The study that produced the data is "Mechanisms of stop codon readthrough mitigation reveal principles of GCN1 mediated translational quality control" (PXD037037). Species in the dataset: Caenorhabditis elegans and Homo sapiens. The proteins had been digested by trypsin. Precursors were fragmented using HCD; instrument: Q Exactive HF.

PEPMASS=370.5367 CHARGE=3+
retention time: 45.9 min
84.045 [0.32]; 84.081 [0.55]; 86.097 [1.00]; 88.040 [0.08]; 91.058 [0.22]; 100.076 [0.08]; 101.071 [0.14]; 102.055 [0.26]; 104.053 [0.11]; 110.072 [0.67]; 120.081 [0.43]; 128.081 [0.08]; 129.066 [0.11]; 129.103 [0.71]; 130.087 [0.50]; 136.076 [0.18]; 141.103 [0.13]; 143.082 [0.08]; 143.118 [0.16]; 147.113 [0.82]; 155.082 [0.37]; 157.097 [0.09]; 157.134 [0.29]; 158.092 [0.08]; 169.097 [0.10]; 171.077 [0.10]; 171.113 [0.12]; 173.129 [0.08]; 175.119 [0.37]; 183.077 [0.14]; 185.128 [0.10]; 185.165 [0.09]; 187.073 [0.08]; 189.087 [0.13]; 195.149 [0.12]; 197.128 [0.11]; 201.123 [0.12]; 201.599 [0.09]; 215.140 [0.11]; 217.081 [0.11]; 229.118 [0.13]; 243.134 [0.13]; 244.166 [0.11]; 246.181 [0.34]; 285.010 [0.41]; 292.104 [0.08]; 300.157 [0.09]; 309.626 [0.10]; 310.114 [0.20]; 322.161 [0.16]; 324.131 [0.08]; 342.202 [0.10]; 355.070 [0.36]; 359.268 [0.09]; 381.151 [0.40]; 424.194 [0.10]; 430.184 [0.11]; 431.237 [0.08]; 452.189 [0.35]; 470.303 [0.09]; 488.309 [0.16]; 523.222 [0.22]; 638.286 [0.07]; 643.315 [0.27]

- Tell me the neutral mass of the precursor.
  The m/z less the proton mass (1.00728), all multiplied by 3, is 1108.588 Da.

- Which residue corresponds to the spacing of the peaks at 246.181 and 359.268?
  The gap amounts to 113.087; the matching residue is leucine or isoleucine (L/I) at residue mass 113.084.

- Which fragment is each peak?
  [(147.113, "y1 +K"), (246.181, "y2 +V"), (359.268, "y3 +L"), (488.309, "y4 +E"), (310.114, "b3 +HGD"), (381.151, "b4 +A"), (452.189, "b5 +A"), (523.222, "b6 +A"), (129.103, "y1-H2O"), (130.087, "y1-NH3"), (292.104, "b3-H2O"), (424.194, "a5"), (300.157, "int(AVE)"), (342.202, "int(VEL)"), (84.045, "E-H2O immonium"), (84.081, "K-NH3 immonium"), (86.097, "L/I immonium"), (88.040, "D immonium"), (102.055, "E immonium"), (110.072, "H immonium")]

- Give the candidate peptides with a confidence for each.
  {"HGDAAAVELVK": "high"}

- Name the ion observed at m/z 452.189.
  The ion at m/z 452.189 is b5, corresponding to the first 5 residues (HGDAA), charge 1+.

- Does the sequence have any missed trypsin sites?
  The peptide contains none.